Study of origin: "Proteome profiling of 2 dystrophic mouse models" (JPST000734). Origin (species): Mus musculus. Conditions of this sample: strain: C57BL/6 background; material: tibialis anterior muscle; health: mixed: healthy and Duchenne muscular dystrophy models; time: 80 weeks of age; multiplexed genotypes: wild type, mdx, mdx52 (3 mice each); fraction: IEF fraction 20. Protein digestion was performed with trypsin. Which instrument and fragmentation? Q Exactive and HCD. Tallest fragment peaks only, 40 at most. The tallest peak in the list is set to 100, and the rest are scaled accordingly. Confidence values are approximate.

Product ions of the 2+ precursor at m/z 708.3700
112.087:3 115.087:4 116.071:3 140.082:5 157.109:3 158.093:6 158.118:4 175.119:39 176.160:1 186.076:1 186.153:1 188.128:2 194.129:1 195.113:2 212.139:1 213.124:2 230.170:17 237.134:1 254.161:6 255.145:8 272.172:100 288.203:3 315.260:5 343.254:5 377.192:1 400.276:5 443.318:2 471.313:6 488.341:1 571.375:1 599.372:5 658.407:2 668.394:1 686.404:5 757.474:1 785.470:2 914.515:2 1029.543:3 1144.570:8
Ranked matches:
* (tmt)-IGAQSVEDDPR, probability 99%
Chemical formula: C56[13C]4H99N16[15N]O22
Bonds covered: 10 of 10
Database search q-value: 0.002
Protein: Nebulin (Neb, A0A571BF58)
Species: Mus musculus
Observed mass: 1414.725 Da
Peptide ends: one end was not made by the enzyme
Order taken from the database: none
Explained peaks:
y_2	272.172
y_1	175.119
intact tag	230.170
b_9	1144.570
y_2-NH3	255.145
y_1-NH3	158.093
y_2-H2O	254.161
b_3	471.313
b_4	599.372
b_5	686.404
a_1	315.260
b_1	343.254
b_2	400.276
b_8	1029.543
immonium R-NH3	112.087
y_1-H2O	157.109
a_3	443.318
b_6	785.470
b_7	914.515
a_5	658.407
a_6	757.474
b_5-H2O	668.394
a_4	571.375